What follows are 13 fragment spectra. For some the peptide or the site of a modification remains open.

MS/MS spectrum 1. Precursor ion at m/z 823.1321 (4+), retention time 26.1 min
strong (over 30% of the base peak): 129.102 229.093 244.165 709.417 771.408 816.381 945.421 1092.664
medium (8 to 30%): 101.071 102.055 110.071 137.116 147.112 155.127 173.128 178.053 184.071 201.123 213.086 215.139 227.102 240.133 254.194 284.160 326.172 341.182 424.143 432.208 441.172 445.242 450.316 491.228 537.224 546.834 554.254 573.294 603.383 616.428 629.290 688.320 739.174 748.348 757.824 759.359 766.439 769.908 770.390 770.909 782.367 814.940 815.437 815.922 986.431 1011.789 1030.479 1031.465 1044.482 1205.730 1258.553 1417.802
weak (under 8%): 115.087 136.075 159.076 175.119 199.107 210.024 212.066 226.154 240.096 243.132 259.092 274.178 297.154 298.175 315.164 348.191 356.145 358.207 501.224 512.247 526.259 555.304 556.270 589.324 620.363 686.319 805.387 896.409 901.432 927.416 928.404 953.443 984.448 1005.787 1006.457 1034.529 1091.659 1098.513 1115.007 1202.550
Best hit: no reliable match

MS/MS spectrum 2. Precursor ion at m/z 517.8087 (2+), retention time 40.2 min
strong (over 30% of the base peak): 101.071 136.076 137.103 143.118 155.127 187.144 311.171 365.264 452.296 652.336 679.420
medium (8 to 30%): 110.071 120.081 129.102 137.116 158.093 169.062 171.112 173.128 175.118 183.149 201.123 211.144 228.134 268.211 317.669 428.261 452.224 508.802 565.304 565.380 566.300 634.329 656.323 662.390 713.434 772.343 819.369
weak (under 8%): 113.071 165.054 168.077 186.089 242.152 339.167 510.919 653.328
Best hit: QGGLNLSPLK[+8.0142]
Confidence: almost certain, 99%
Cleavages seen: 7 of 9
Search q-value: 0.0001
Protein: Protein CMSS1 (CMSS1, Q9BQ75)
Ions assigned: y1 at 155.127; y2 at 268.211; y3 at 365.264; y4 at 452.296; y5 at 565.380; y6 at 679.420; b2 at 186.089; y1-H2O at 137.116; y6-NH3 at 662.390; b2-H2O at 168.077; b2-NH3 at 169.062; b4-NH3 at 339.167; b5-H2O at 452.224; b6-H2O at 565.304; b7-H2O at 652.336; b7-NH3 at 653.328; a1 at 101.071; a2 at 158.093; parent-H2O^2 at 508.802; GL-CO internal at 143.118; GL internal at 171.112; LS-CO internal at 173.128; PL-CO internal at 183.149; LS internal at 201.123; PL internal at 211.144; LN internal at 228.134

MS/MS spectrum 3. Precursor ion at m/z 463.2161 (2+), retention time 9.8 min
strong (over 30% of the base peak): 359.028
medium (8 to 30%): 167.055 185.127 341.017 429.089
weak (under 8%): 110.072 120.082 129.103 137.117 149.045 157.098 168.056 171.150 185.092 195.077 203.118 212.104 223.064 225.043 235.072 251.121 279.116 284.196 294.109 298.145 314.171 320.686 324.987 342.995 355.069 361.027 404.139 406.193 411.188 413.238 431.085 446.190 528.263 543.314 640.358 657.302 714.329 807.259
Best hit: NPGEDVER[+10.0083]
Confidence: highly likely, 90%
Cleavages seen: 7 of 7
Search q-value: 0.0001
Protein: ATP-dependent RNA helicase DDX55 (DDX55, Q8NHQ9)
Ions assigned: y1 at 185.127; y2 at 314.171; y3 at 413.238; y4 at 528.263; y5 at 657.302; y6 at 714.329; y7^2 at 406.193; b2 at 212.104; b2-NH3 at 195.077

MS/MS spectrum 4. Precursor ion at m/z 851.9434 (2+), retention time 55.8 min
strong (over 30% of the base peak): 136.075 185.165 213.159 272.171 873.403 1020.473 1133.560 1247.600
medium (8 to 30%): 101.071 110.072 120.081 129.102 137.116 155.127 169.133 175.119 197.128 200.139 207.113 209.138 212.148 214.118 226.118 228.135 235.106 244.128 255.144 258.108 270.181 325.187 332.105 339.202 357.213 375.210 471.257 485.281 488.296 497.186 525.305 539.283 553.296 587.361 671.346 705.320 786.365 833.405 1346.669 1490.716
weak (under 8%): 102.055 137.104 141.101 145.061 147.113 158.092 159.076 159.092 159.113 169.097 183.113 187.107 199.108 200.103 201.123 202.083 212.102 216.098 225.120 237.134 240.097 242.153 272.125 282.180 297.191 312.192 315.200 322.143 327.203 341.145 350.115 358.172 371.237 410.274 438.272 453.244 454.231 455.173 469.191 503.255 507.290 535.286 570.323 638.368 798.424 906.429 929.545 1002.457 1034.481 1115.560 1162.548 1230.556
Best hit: LVGSVNLFSDE[+57.0215]NVPR
Confidence: more likely than not, 75%
Ions assigned: y1 at 175.119; y2 at 272.171; y3 at 371.237; y4 at 485.281; y5 at 671.346; y6 at 786.365; y7 at 873.403; y8 at 1020.473; y9 at 1133.560; y10 at 1247.600; y11 at 1346.669; y13 at 1490.716; b2 at 213.159; b3 at 270.181; b4 at 357.213; b6 at 570.323; y1-NH3 at 158.092; y2-NH3 at 255.144; y8-H2O at 1002.457; b4-H2O at 339.202; b5-H2O at 438.272; b6-NH3 at 553.296; a2 at 185.165; GS internal at 145.061; SV-CO internal at 159.113; SV-H2O internal at 169.097; VP-CO internal at 169.133; SV internal at 187.107; VP internal at 197.128; NL-CO internal at 200.139; FS-CO internal at 207.113; VN internal at 214.118; VGS-H2O internal at 226.118; NL internal at 228.135; FS internal at 235.106; VGS internal at 244.128; VNL internal at 327.203; GSVN internal at 358.172; Imm-F at 120.081

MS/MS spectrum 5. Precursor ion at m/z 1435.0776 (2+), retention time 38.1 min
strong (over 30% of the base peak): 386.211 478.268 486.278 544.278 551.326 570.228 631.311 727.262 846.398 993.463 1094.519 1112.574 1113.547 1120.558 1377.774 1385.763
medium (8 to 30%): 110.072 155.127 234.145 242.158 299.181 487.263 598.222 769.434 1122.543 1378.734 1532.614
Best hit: GNSSDHEGC[+57.0215]WNEESWTFSQSGTSGSK[+8.0142]
Confidence: highly likely, 90%
Cleavages seen: 12 of 25
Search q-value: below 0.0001
Protein: HMG box transcription factor BBX (BBX, Q8WY36)
Ions assigned: y1 at 155.127; y2 at 242.158; y3 at 299.181; y4 at 386.211; y5 at 487.263; y6 at 544.278; y7 at 631.311; y9 at 846.398; y10 at 993.463; y11 at 1094.519; b6 at 598.222; b7 at 727.262; a6 at 570.228; Imm-H at 110.072

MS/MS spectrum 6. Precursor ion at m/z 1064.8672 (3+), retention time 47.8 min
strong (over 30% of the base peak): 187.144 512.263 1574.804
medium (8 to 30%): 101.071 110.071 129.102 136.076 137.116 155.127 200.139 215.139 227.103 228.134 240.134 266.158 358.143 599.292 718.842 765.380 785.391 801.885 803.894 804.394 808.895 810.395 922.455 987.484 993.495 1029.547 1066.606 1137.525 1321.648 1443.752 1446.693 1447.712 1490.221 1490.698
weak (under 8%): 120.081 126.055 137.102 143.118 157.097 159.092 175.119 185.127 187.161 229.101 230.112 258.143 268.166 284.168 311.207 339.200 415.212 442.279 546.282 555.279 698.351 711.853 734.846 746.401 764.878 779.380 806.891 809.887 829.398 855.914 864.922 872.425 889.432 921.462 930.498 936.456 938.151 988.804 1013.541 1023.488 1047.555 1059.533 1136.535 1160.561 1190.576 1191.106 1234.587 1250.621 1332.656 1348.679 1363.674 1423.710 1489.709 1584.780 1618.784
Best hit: TIPELSVR[+10.0083]PSELEDGHTALNTHSVSPMEK[+8.0142]
Confidence: almost certain, 99%
Cleavages seen: 16 of 28
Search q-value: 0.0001
Protein: Protein RRP5 homolog (PDCD11, Q14690)
Ions assigned: y1 at 155.127; y2 at 284.168; y3 at 415.212; y4 at 512.263; y5 at 599.292; y6 at 698.351; y7 at 785.391; y8 at 922.455; y9 at 1023.488; y10 at 1137.525; y11 at 1250.621; y12 at 1321.648; y13^2 at 711.853; y15^2 at 808.895; y18^2 at 987.484; y27^2 at 1489.709; b2 at 215.139; b17^2 at 936.456; y1-H2O at 137.116; y2-H2O at 266.158; b13-H2O at 1443.752; b25-NH3^2 at 1332.656; b27-NH3^2 at 1446.693; a2 at 187.144; PME internal at 358.143; Imm-H at 110.071; y27^2 13C at 1490.221

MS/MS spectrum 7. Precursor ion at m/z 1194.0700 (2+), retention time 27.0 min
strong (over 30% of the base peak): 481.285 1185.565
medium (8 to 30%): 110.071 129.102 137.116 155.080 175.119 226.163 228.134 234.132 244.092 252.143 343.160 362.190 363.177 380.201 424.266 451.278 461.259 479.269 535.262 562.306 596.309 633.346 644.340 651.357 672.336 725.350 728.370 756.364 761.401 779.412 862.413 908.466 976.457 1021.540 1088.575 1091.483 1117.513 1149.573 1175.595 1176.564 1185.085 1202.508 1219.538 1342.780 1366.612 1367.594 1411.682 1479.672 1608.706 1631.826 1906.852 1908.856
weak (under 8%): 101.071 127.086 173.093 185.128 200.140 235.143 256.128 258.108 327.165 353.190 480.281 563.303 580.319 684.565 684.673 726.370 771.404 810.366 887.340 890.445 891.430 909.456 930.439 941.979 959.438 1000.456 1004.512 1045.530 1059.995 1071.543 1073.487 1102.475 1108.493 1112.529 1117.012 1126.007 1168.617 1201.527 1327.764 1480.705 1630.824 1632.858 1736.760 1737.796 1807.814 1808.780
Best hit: K[+8.0142]DQVTAQEIFQDNHEDGPTAK[+8.0142]
Confidence: almost certain, 99%
Cleavages seen: 19 of 20
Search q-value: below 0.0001
Protein: X-ray repair cross-complementing protein 5 (XRCC5, P13010)
Ions assigned: y2 at 226.163; y4 at 424.266; y5 at 481.285; y6 at 596.309; y7 at 725.350; y8 at 862.413; y9 at 976.457; y10 at 1091.483; y11 at 1219.538; y12 at 1366.612; y13 at 1479.672; y14 at 1608.706; y16 at 1807.814; y17 at 1908.856; y20^2 at 1126.007; b2 at 252.143; b3 at 380.201; b4 at 479.269; b5 at 580.319; b6 at 651.357; b7 at 779.412; b8 at 908.466; b9 at 1021.540; b10 at 1168.617; b12 at 1411.682; b16 at 1906.852; b20^2 at 1117.012; y1-H2O at 137.116; y9-NH3 at 959.438; y10-H2O at 1073.487; y11-H2O at 1201.527; y11-NH3 at 1202.508; y19-NH3^2 at 1059.995; y20-NH3^2 at 1117.513; b2-H2O at 234.132; b3-H2O at 362.190; b3-NH3 at 363.177; b4-H2O at 461.259; b5-H2O at 562.306; b6-H2O at 633.346; b7-H2O at 761.401; b8-H2O at 890.445; b8-NH3 at 891.430; b9-NH3 at 1004.512; b20-NH3^2 at 1108.493; parent-H2O^2 at 1185.085; parent-NH3^2 at 1185.565; GP-CO internal at 127.086; GP internal at 155.080; TA internal at 173.093; QV-CO internal at 200.140; QV internal at 228.134; DQ internal at 244.092; GPT internal at 256.128; QE internal at 258.108; GPTA internal at 327.165; DQV internal at 343.160; Imm-Q at 101.071; Imm-H at 110.071

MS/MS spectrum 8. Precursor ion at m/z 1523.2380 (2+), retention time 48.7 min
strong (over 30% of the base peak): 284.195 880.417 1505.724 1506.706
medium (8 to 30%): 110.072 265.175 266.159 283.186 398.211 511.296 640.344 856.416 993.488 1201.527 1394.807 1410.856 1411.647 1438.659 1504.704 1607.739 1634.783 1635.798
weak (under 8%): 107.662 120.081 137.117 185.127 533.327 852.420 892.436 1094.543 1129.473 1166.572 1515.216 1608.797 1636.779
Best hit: SSVSDAPVHITASGEPVPISEESEELDQK[+8.0142]
Confidence: highly likely, 90%
Cleavages seen: 11 of 28
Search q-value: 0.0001
Protein: Chromodomain-helicase-DNA-binding protein 1 (CHD1, O14646)
Ions assigned: y2 at 283.186; y3 at 398.211; y4 at 511.296; y5 at 640.344; y7 at 856.416; y10 at 1201.527; y12 at 1411.647; b9 at 880.417; b10 at 993.488; b11 at 1094.543; b15 at 1438.659; b17 at 1634.783; y1-H2O at 137.117; y2-H2O at 265.175; y2-NH3 at 266.159; a9 at 852.420; Imm-H at 110.072; b17 13C at 1635.798

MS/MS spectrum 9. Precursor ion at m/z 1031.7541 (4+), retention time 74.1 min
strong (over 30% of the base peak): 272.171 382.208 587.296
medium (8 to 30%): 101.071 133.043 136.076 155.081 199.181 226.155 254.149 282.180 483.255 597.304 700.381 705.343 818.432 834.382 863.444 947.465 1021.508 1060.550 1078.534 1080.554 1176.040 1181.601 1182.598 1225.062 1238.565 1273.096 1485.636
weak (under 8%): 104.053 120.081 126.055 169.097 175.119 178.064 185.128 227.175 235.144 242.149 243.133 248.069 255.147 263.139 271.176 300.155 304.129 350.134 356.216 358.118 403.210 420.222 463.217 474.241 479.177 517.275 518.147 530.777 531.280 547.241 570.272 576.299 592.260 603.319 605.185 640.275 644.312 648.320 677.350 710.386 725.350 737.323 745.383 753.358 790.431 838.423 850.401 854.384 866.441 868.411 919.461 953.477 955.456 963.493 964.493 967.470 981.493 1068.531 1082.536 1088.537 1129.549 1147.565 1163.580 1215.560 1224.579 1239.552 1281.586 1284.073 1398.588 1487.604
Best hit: LLEGYEIYVTP[+15.9949]GVQPPPPQMGEIISC[+57.0215]C[+57.0215]GGTYLPSMPR as its M+1 isotope
Confidence: highly likely, 85%
Cleavages seen: 23 of 36
Protein: Mediator of DNA damage checkpoint protein 1 (MDC1, Q14676)
Ions assigned: y1 at 175.119; y2 at 272.171; y3 at 403.210; y5 at 587.296; y6 at 700.381; y7 at 863.444; y8 at 964.493; y9 at 1021.508; y10 at 1078.534; y11 at 1238.565; y12 at 1398.588; y13 at 1485.636; y21^2 at 1176.040; y22^2 at 1224.579; y23^2 at 1273.096; b2 at 227.175; b3 at 356.216; b5 at 576.299; b6 at 705.343; b7 at 818.432; b8 at 981.493; b9 at 1080.554; b10 at 1181.601; y2-NH3 at 255.147; y5-NH3 at 570.272; y8-NH3 at 947.465; y8-NH3^2 at 474.241; y22-H2O^2 at 1215.560; b8-H2O at 963.493; b10-H2O at 1163.580; a2 at 199.181; a6 at 677.350; a7 at 790.431; YV-CO internal at 235.144; LE internal at 243.133; SC[+57.0215] internal at 248.069; YV internal at 263.139; LEG internal at 300.155; EGY internal at 350.134; GVQP internal at 382.208; QPPP internal at 420.222; LEGY internal at 463.217; EGYE internal at 479.177; PPPPQ internal at 517.275; PPQMGE internal at 640.275; PPPPQM internal at 648.320; Imm-Q at 101.071; Imm-M at 104.053; Imm-C(cam) at 133.043; Imm-Y at 136.076; b10 13C at 1182.598

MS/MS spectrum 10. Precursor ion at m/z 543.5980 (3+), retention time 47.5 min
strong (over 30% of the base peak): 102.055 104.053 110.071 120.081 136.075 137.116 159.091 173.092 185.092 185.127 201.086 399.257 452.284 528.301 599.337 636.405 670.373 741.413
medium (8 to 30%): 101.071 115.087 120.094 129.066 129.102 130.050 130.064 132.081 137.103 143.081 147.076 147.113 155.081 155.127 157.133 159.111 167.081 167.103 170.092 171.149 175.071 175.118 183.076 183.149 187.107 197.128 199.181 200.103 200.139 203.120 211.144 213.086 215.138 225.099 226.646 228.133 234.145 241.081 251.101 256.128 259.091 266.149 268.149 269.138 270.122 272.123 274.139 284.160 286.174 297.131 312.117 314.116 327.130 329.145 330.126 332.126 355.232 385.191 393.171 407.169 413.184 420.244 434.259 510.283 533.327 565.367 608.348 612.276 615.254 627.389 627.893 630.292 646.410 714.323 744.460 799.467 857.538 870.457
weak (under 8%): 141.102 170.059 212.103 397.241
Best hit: EAMVQAEEAAAEITR[+10.0083]
Confidence: almost certain, 99%
Cleavages seen: 11 of 14
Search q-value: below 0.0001
Protein: Nucleolar protein 56 (NOP56, O00567)
Ions assigned: y1 at 185.127; y2 at 286.174; y3 at 399.257; y4 at 528.301; y5 at 599.337; y6 at 670.373; y7 at 741.413; y8 at 870.457; b2 at 201.086; b3 at 332.126; b6 at 630.292; b2-H2O at 183.076; b3-H2O at 314.116; b4-H2O at 413.184; b6-H2O at 612.276; a1 at 102.055; a2 at 173.092; EAA internal at 272.123; QAE internal at 329.145; Imm-Q at 101.071; Imm-M at 104.053

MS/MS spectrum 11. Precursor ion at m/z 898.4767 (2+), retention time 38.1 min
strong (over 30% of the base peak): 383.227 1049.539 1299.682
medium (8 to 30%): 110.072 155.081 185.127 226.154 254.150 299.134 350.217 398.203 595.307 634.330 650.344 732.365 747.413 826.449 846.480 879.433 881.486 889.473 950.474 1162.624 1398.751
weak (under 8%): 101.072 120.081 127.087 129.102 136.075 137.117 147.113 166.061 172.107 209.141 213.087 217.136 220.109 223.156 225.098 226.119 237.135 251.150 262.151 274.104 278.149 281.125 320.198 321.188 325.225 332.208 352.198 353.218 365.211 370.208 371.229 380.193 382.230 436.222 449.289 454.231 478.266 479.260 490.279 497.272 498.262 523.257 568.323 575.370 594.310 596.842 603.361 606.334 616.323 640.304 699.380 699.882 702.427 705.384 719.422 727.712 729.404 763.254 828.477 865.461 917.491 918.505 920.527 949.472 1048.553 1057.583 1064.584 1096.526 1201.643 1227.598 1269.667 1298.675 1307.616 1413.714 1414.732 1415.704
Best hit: GSPGVVHLVAFHPDPTR[+10.0083]
Confidence: almost certain, 99%
Cleavages seen: 12 of 16
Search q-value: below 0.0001
Protein: Transducin beta-like protein 3 (TBL3, Q12788)
Ions assigned: y1 at 185.127; y3 at 383.227; y5 at 595.307; y6 at 732.365; y7 at 879.433; y8 at 950.474; y9 at 1049.539; y10 at 1162.624; y11 at 1299.682; y11^2 at 650.344; y12 at 1398.751; y12^2 at 699.882; y15^2 at 826.449; b4 at 299.134; b5 at 398.203; b6 at 497.272; b7 at 634.330; b8 at 747.413; b9 at 846.480; b11 at 1064.584; b12 at 1201.643; b14 at 1413.714; b4-H2O at 281.125; b5-H2O at 380.193; b6-H2O at 479.260; b7-H2O at 616.323; b8-H2O at 729.404; b9-H2O at 828.477; a5 at 370.208; a7 at 606.334; a8 at 719.422; parent-H2O^2 at 889.473; PG-CO internal at 127.087; PG internal at 155.081; VH-CO internal at 209.141; PD internal at 213.087; HL-CO internal at 223.156; VH internal at 237.135; HL internal at 251.150; PGV internal at 254.150; VHL internal at 350.217; PGVV internal at 353.218; VVHL internal at 449.289; PGVVH internal at 490.279; PGVVHL internal at 603.361; Imm-H at 110.072; Imm-F at 120.081

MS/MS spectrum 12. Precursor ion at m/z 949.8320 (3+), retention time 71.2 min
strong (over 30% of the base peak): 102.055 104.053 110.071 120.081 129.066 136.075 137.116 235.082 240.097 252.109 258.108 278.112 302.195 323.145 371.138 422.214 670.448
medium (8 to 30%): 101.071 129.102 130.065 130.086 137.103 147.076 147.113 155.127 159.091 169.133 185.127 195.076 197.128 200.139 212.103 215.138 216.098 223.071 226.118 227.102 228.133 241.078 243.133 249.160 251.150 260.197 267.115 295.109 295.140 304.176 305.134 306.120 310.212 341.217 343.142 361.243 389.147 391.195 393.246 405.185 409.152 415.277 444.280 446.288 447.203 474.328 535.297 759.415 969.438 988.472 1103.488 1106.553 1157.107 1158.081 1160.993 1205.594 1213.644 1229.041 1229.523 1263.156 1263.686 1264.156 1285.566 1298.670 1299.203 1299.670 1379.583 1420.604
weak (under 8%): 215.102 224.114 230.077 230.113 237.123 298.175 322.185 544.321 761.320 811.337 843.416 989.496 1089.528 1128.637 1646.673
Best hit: no confident match

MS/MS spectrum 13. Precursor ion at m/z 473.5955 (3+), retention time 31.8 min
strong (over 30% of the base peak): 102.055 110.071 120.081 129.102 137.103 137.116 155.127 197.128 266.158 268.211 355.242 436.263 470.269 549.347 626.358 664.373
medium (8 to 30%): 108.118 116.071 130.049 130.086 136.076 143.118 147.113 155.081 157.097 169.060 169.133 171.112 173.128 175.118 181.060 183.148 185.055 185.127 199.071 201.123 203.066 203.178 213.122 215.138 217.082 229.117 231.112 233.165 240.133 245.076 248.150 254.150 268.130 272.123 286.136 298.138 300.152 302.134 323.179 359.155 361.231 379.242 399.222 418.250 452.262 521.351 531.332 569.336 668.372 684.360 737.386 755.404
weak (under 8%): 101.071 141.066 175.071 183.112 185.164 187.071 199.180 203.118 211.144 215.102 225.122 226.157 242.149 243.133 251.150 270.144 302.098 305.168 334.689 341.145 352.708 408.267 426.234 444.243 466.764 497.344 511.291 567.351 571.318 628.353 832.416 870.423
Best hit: K[+8.0142]ELGLDEGVDSLK[+8.0142]
Confidence: almost certain, 99%
Cleavages seen: 11 of 12
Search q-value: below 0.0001
Protein: DnaJ homolog subfamily C member 9 (DNAJC9, Q8WXX5)
Ions assigned: y1 at 155.127; y2 at 268.211; y3 at 355.242; y4 at 470.269; y5 at 569.336; y6 at 626.358; y7 at 755.404; y8 at 870.423; b2 at 266.158; b3 at 379.242; b4 at 436.263; b5 at 549.347; b6 at 664.373; y1-H2O at 137.116; y4-H2O at 452.262; y6-NH3^2 at 305.168; y7-H2O at 737.386; b2-H2O at 248.150; b3-H2O at 361.231; b4-H2O at 418.250; b5-H2O at 531.332; a4 at 408.267; a5 at 521.351; GVD internal at 272.123; GLD internal at 286.136; ELG internal at 300.152; DEG internal at 302.098; VDS internal at 302.134; GVDS internal at 359.155; LGLD internal at 399.222; Imm-E at 102.055

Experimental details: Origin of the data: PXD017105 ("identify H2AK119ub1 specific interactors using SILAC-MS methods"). Sampled organism(s): Homo sapiens. Experimental condition: strain: HEK293T; material: nuclear extract pull-down; extract: mononucleosome pull-down, in-gel digest; bait: H2AK119ub1 mononucleosome and unmodified H2A mononucleosome mixed. Digestion of the proteins employed trypsin. Fragmentation by HCD; spectra measured on Q Exactive.